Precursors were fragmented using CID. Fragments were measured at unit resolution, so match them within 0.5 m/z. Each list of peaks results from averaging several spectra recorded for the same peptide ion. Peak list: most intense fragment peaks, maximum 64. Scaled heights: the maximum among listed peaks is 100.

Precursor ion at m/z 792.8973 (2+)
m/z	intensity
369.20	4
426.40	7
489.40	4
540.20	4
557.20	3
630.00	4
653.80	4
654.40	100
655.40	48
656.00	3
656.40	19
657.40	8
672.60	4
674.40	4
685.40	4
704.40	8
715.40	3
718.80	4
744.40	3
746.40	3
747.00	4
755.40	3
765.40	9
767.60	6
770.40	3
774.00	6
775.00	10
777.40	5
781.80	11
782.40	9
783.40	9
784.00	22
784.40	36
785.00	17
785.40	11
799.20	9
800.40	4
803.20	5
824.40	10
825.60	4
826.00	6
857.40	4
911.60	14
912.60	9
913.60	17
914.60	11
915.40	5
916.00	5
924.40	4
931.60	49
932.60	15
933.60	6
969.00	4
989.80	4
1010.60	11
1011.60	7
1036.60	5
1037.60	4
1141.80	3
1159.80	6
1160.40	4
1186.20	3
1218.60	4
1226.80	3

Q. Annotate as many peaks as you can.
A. {"y3": 369.20, "y4": 426.40, "y6": 654.40, "y7": 767.60, "y8": 824.40, "y9": 911.60, "y10": 1010.60, "y12": 1226.80, "b6": 674.40, "b9": 931.60, "b11": 1159.80, "b7-NH3": 744.40, "b9-H2O": 913.60, "parent-H2O 2+": 784.00, "y6 iso1": 655.40, "y8 iso1": 825.60, "y9 iso1": 912.60, "b9 iso1": 932.60}

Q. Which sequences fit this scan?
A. QVMSEVSGLPMGPPR
P(correct): 99%

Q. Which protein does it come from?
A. N-acetylneuraminate lyase (npl, Q6NYR8), residues 268 to 282.